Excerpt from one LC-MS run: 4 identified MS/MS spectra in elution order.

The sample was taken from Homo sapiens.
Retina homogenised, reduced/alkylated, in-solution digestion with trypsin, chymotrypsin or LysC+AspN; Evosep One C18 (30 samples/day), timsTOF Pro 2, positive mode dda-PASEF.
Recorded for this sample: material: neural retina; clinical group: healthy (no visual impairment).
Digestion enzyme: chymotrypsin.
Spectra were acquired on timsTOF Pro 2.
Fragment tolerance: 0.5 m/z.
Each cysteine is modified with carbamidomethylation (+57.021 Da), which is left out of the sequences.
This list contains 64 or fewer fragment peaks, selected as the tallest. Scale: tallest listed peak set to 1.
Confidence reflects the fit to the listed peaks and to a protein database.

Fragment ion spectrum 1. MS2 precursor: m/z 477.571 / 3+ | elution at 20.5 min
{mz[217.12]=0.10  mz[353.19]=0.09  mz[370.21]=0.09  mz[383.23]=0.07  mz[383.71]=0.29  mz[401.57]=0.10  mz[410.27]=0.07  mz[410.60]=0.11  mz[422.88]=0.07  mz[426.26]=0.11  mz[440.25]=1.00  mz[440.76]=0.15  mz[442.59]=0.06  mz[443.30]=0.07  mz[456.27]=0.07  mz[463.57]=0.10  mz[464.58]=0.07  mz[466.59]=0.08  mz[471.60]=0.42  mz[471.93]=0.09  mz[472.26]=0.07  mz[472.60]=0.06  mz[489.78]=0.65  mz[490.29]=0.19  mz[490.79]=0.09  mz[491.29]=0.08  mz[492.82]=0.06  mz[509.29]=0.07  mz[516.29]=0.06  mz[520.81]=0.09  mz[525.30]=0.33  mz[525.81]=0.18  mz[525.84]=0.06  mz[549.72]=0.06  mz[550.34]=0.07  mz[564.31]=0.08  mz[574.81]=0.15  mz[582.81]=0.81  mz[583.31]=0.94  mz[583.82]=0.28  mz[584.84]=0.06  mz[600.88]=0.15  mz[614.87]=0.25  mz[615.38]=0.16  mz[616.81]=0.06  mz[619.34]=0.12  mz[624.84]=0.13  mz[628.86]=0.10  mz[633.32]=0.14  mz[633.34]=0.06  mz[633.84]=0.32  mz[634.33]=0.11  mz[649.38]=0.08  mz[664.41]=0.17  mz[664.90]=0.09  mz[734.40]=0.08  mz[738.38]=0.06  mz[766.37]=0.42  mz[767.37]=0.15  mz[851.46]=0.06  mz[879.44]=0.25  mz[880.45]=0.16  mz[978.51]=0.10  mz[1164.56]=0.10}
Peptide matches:
1) TNHRGAEIVADTF	almost certain
Matched intensity: 47% | Protein: Putative hydrolase DDAH2 (DDAH2, O95865) | Position in protein: 144-156 | Observed mass: 1429.691 Da
Peak annotations:
{mz[217.12]=0.10 [unassigned]  mz[353.19]=0.09 [b(3)+]  mz[370.21]=0.09 [unassigned]  mz[383.23]=0.07 [unassigned]  mz[383.71]=0.29 [b(7)++]  mz[401.57]=0.10 [unassigned]  mz[410.27]=0.07 [unassigned]  mz[410.60]=0.11 [unassigned]  mz[422.88]=0.07 [unassigned]  mz[426.26]=0.11 [unassigned]  mz[440.25]=1.00 [b(8)++]  mz[440.76]=0.15 [unassigned]  mz[442.59]=0.06 [unassigned]  mz[443.30]=0.07 [unassigned]  mz[456.27]=0.07 [unassigned]  mz[463.57]=0.10 [unassigned]  mz[464.58]=0.07 [unassigned]  mz[466.59]=0.08 [unassigned]  mz[471.60]=0.42 [p-H2O+++]  mz[471.93]=0.09 [unassigned]  mz[472.26]=0.07 [unassigned]  mz[472.60]=0.06 [unassigned]  mz[489.78]=0.65 [b(9)++]  mz[490.29]=0.19 [unassigned]  mz[490.79]=0.09 [unassigned]  mz[491.29]=0.08 [unassigned]  mz[492.82]=0.06 [unassigned]  mz[509.29]=0.07 [b(4)+]  mz[516.29]=0.06 [b(10)-H2O++]  mz[520.81]=0.09 [unassigned]  mz[525.30]=0.33 [b(10)++]  mz[525.81]=0.18 [unassigned]  mz[525.84]=0.06 [unassigned]  mz[549.72]=0.06 [unassigned]  mz[550.34]=0.07 [unassigned]  mz[564.31]=0.08 [unassigned]  mz[574.81]=0.15 [unassigned]  mz[582.81]=0.81 [b(11)++]  mz[583.31]=0.94 [unassigned]  mz[583.82]=0.28 [unassigned]  mz[584.84]=0.06 [unassigned]  mz[600.88]=0.15 [unassigned]  mz[614.87]=0.25 [unassigned]  mz[615.38]=0.16 [unassigned]  mz[616.81]=0.06 [unassigned]  mz[619.34]=0.12 [b(6)-H2O+]  mz[624.84]=0.13 [unassigned]  mz[628.86]=0.10 [unassigned]  mz[633.32]=0.14 [b(12)++]  mz[633.34]=0.06 [unassigned]  mz[633.84]=0.32 [unassigned]  mz[634.33]=0.11 [unassigned]  mz[649.38]=0.08 [unassigned]  mz[664.41]=0.17 [unassigned]  mz[664.90]=0.09 [unassigned]  mz[734.40]=0.08 [unassigned]  mz[738.38]=0.06 [unassigned]  mz[766.37]=0.42 [b(7)+]  mz[767.37]=0.15 [b(7)+ iso1]  mz[851.46]=0.06 [unassigned]  mz[879.44]=0.25 [b(8)+]  mz[880.45]=0.16 [b(8)+ iso1]  mz[978.51]=0.10 [b(9)+]  mz[1164.56]=0.10 [b(11)+]}

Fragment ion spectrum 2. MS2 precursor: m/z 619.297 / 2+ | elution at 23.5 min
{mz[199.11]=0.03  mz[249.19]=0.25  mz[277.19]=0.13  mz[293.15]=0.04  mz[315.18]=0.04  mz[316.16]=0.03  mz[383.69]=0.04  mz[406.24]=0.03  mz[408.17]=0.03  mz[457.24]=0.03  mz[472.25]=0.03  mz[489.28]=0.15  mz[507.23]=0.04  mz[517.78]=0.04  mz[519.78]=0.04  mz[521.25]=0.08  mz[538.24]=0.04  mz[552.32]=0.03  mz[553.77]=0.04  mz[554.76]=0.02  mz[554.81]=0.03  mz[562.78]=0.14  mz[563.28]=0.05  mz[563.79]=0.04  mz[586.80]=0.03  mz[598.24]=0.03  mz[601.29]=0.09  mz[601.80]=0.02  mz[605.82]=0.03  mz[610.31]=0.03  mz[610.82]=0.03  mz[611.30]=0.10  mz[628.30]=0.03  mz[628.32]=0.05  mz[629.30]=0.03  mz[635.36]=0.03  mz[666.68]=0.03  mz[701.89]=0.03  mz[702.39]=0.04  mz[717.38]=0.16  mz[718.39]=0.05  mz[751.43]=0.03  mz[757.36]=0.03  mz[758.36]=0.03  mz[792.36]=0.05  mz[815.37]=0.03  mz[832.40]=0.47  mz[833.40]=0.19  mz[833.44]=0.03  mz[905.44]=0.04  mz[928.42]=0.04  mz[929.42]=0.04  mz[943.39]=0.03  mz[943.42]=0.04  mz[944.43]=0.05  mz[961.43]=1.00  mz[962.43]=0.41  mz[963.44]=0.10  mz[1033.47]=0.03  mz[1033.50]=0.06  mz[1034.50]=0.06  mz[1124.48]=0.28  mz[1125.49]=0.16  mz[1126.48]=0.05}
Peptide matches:
1) IYEDVERQW	almost certain
Matched intensity: 71% | Protein: Calumenin (CALU, O43852) | Position in protein: 105-113 | Observed mass: 1236.579 Da
Peak annotations:
{mz[199.11]=0.03 [unassigned]  mz[249.19]=0.25 [a(2)+]  mz[277.19]=0.13 [b(2)+]  mz[293.15]=0.04 [unassigned]  mz[315.18]=0.04 [y(2)-H2O+]  mz[316.16]=0.03 [unassigned]  mz[383.69]=0.04 [unassigned]  mz[406.24]=0.03 [b(3)+]  mz[408.17]=0.03 [unassigned]  mz[457.24]=0.03 [unassigned]  mz[472.25]=0.03 [unassigned]  mz[489.28]=0.15 [y(3)+]  mz[507.23]=0.04 [unassigned]  mz[517.78]=0.04 [unassigned]  mz[519.78]=0.04 [unassigned]  mz[521.25]=0.08 [b(4)+]  mz[538.24]=0.04 [unassigned]  mz[552.32]=0.03 [unassigned]  mz[553.77]=0.04 [unassigned]  mz[554.76]=0.02 [unassigned]  mz[554.81]=0.03 [unassigned]  mz[562.78]=0.14 [y(8)++]  mz[563.28]=0.05 [unassigned]  mz[563.79]=0.04 [unassigned]  mz[586.80]=0.03 [unassigned]  mz[598.24]=0.03 [unassigned]  mz[601.29]=0.09 [y(4)-NH3+]  mz[601.80]=0.02 [unassigned]  mz[605.82]=0.03 [unassigned]  mz[610.31]=0.03 [p-H2O++]  mz[610.82]=0.03 [unassigned]  mz[611.30]=0.10 [unassigned]  mz[628.30]=0.03 [unassigned]  mz[628.32]=0.05 [unassigned]  mz[629.30]=0.03 [unassigned]  mz[635.36]=0.03 [unassigned]  mz[666.68]=0.03 [unassigned]  mz[701.89]=0.03 [unassigned]  mz[702.39]=0.04 [unassigned]  mz[717.38]=0.16 [y(5)+]  mz[718.39]=0.05 [y(5)+ iso1]  mz[751.43]=0.03 [unassigned]  mz[757.36]=0.03 [unassigned]  mz[758.36]=0.03 [unassigned]  mz[792.36]=0.05 [unassigned]  mz[815.37]=0.03 [y(6)-NH3+]  mz[832.40]=0.47 [y(6)+]  mz[833.40]=0.19 [y(6)+ iso1]  mz[833.44]=0.03 [unassigned]  mz[905.44]=0.04 [b(7)+]  mz[928.42]=0.04 [unassigned]  mz[929.42]=0.04 [unassigned]  mz[943.39]=0.03 [unassigned]  mz[943.42]=0.04 [y(7)-H2O+]  mz[944.43]=0.05 [y(7)-NH3+]  mz[961.43]=1.00 [y(7)+]  mz[962.43]=0.41 [y(7)+ iso1]  mz[963.44]=0.10 [unassigned]  mz[1033.47]=0.03 [unassigned]  mz[1033.50]=0.06 [b(8)+]  mz[1034.50]=0.06 [unassigned]  mz[1124.48]=0.28 [y(8)+]  mz[1125.49]=0.16 [y(8)+ iso1]  mz[1126.48]=0.05 [unassigned]}

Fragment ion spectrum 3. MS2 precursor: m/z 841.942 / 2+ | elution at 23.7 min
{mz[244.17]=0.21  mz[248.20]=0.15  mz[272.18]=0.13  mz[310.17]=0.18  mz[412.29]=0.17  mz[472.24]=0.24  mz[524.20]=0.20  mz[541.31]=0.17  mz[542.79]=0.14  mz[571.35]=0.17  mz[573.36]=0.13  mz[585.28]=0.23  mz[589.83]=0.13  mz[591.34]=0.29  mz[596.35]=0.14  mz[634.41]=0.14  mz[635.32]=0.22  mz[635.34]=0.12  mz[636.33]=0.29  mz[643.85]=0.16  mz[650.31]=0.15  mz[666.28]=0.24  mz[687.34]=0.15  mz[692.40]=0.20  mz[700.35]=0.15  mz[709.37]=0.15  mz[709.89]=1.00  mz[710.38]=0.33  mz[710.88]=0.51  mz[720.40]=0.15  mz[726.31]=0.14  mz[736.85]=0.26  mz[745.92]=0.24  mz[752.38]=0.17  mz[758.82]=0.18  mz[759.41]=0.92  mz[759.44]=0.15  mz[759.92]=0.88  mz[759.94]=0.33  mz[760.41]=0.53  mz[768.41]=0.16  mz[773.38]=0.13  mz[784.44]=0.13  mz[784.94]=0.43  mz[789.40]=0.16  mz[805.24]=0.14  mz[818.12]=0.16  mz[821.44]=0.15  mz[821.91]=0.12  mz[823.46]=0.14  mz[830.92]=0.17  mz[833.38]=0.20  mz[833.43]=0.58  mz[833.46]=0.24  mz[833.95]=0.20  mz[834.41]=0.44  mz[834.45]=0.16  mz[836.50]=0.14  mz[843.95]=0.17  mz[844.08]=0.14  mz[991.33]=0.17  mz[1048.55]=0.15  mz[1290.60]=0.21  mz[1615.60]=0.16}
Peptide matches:
1) DYDKIGKNDAIGKVF	almost certain
Matched intensity: 24% | Protein: Synaptotagmin-1 (SYT1, P21579) | Position in protein: 364-378 | Observed mass: 1681.869 Da
Peak annotations:
{mz[244.17]=0.21 [unassigned]  mz[248.20]=0.15 [unassigned]  mz[272.18]=0.13 [unassigned]  mz[310.17]=0.18 [unassigned]  mz[412.29]=0.17 [unassigned]  mz[472.24]=0.24 [unassigned]  mz[524.20]=0.20 [unassigned]  mz[541.31]=0.17 [unassigned]  mz[542.79]=0.14 [unassigned]  mz[571.35]=0.17 [unassigned]  mz[573.36]=0.13 [unassigned]  mz[585.28]=0.23 [unassigned]  mz[589.83]=0.13 [unassigned]  mz[591.34]=0.29 [unassigned]  mz[596.35]=0.14 [unassigned]  mz[634.41]=0.14 [y(6)+]  mz[635.32]=0.22 [b(5)+]  mz[635.34]=0.12 [unassigned]  mz[636.33]=0.29 [unassigned]  mz[643.85]=0.16 [unassigned]  mz[650.31]=0.15 [unassigned]  mz[666.28]=0.24 [unassigned]  mz[687.34]=0.15 [unassigned]  mz[692.40]=0.20 [b(6)+]  mz[700.35]=0.15 [unassigned]  mz[709.37]=0.15 [unassigned]  mz[709.89]=1.00 [b(13)++]  mz[710.38]=0.33 [unassigned]  mz[710.88]=0.51 [unassigned]  mz[720.40]=0.15 [unassigned]  mz[726.31]=0.14 [unassigned]  mz[736.85]=0.26 [unassigned]  mz[745.92]=0.24 [unassigned]  mz[752.38]=0.17 [unassigned]  mz[758.82]=0.18 [unassigned]  mz[759.41]=0.92 [b(14)++]  mz[759.44]=0.15 [unassigned]  mz[759.92]=0.88 [unassigned]  mz[759.94]=0.33 [unassigned]  mz[760.41]=0.53 [unassigned]  mz[768.41]=0.16 [unassigned]  mz[773.38]=0.13 [unassigned]  mz[784.44]=0.13 [y(14)++]  mz[784.94]=0.43 [unassigned]  mz[789.40]=0.16 [unassigned]  mz[805.24]=0.14 [unassigned]  mz[818.12]=0.16 [unassigned]  mz[821.44]=0.15 [unassigned]  mz[821.91]=0.12 [unassigned]  mz[823.46]=0.14 [unassigned]  mz[830.92]=0.17 [unassigned]  mz[833.38]=0.20 [unassigned]  mz[833.43]=0.58 [p-H2O++]  mz[833.46]=0.24 [unassigned]  mz[833.95]=0.20 [unassigned]  mz[834.41]=0.44 [unassigned]  mz[834.45]=0.16 [unassigned]  mz[836.50]=0.14 [unassigned]  mz[843.95]=0.17 [unassigned]  mz[844.08]=0.14 [unassigned]  mz[991.33]=0.17 [y(9)+]  mz[1048.55]=0.15 [y(10)+]  mz[1290.60]=0.21 [b(12)+]  mz[1615.60]=0.16 [unassigned]}

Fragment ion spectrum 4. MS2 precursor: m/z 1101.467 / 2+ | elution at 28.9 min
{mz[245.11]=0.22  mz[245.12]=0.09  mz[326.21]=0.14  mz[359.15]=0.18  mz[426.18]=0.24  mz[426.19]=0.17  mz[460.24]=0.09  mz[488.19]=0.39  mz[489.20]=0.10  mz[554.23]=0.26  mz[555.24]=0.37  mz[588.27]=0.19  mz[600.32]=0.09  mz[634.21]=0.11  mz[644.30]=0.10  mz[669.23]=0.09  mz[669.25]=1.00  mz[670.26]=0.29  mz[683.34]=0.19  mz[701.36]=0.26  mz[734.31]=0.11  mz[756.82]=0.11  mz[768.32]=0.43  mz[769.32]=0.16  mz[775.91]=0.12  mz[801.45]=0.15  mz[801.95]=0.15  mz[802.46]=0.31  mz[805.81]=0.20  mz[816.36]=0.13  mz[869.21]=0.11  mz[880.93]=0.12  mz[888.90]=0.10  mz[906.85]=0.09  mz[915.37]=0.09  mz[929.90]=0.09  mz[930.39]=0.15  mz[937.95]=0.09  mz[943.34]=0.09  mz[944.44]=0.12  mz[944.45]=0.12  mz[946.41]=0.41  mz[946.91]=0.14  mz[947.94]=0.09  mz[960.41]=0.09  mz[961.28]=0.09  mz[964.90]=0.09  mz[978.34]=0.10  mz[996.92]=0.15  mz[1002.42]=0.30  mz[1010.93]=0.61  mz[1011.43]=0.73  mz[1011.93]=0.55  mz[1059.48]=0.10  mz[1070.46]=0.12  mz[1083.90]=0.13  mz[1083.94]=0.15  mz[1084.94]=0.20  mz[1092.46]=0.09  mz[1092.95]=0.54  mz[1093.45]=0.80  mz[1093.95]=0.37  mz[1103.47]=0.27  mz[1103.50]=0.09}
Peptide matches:
1) ETLEDIDKNGDGFVDQDEY	almost certain
Matched intensity: 44% | Protein: Reticulocalbin-1 (RCN1, Q15293) | Position in protein: 210-228 | Observed mass: 2200.919 Da
Peak annotations:
{mz[245.11]=0.22 [unassigned]  mz[245.12]=0.09 [unassigned]  mz[326.21]=0.14 [b(3)-H2O+]  mz[359.15]=0.18 [unassigned]  mz[426.18]=0.24 [y(3)+]  mz[426.19]=0.17 [unassigned]  mz[460.24]=0.09 [unassigned]  mz[488.19]=0.39 [unassigned]  mz[489.20]=0.10 [unassigned]  mz[554.23]=0.26 [y(4)+]  mz[555.24]=0.37 [unassigned]  mz[588.27]=0.19 [b(5)+]  mz[600.32]=0.09 [unassigned]  mz[634.21]=0.11 [unassigned]  mz[644.30]=0.10 [unassigned]  mz[669.23]=0.09 [unassigned]  mz[669.25]=1.00 [y(5)+]  mz[670.26]=0.29 [y(5)+ iso1]  mz[683.34]=0.19 [b(6)-H2O+]  mz[701.36]=0.26 [b(6)+]  mz[734.31]=0.11 [unassigned]  mz[756.82]=0.11 [unassigned]  mz[768.32]=0.43 [y(6)+]  mz[769.32]=0.16 [y(6)+ iso1]  mz[775.91]=0.12 [unassigned]  mz[801.45]=0.15 [unassigned]  mz[801.95]=0.15 [unassigned]  mz[802.46]=0.31 [unassigned]  mz[805.81]=0.20 [unassigned]  mz[816.36]=0.13 [b(7)+]  mz[869.21]=0.11 [unassigned]  mz[880.93]=0.12 [unassigned]  mz[888.90]=0.10 [unassigned]  mz[906.85]=0.09 [unassigned]  mz[915.37]=0.09 [y(7)+]  mz[929.90]=0.09 [y(16)++]  mz[930.39]=0.15 [unassigned]  mz[937.95]=0.09 [unassigned]  mz[943.34]=0.09 [unassigned]  mz[944.44]=0.12 [unassigned]  mz[944.45]=0.12 [b(8)+]  mz[946.41]=0.41 [b(17)++]  mz[946.91]=0.14 [unassigned]  mz[947.94]=0.09 [unassigned]  mz[960.41]=0.09 [unassigned]  mz[961.28]=0.09 [unassigned]  mz[964.90]=0.09 [unassigned]  mz[978.34]=0.10 [unassigned]  mz[996.92]=0.15 [unassigned]  mz[1002.42]=0.30 [unassigned]  mz[1010.93]=0.61 [b(18)++]  mz[1011.43]=0.73 [unassigned]  mz[1011.93]=0.55 [unassigned]  mz[1059.48]=0.10 [unassigned]  mz[1070.46]=0.12 [y(9)-NH3+]  mz[1083.90]=0.13 [unassigned]  mz[1083.94]=0.15 [unassigned]  mz[1084.94]=0.20 [unassigned]  mz[1092.46]=0.09 [unassigned]  mz[1092.95]=0.54 [p-H2O++]  mz[1093.45]=0.80 [p-NH3++]  mz[1093.95]=0.37 [unassigned]  mz[1103.47]=0.27 [unassigned]  mz[1103.50]=0.09 [unassigned]}